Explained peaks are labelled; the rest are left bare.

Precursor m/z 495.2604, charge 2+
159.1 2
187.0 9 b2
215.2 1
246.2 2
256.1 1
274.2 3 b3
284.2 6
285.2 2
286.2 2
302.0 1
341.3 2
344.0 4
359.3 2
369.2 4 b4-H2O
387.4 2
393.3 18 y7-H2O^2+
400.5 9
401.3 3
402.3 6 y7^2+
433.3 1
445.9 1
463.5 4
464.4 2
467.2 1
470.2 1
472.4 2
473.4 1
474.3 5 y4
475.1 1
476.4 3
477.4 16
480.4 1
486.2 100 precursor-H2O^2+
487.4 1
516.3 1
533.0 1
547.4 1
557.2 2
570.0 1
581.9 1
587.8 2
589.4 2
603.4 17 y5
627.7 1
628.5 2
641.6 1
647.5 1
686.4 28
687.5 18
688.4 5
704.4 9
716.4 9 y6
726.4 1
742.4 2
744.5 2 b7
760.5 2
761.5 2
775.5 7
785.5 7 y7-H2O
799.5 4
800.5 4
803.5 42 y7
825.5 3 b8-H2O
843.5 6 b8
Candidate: GESLEDIVK (very high)
Modifications: none
Elemental formula: C42H72N10O17
Calculated mass: 988.5077 Da
Cleavages seen: 6 of 8
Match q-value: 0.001
Order not shown by the fragments: G1-E2, D6-I7

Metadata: The peptides result from digestion with trypsin. Setup: LTQ Orbitrap Velos, CID. Fragments were measured at unit resolution, so match them within 0.5 m/z.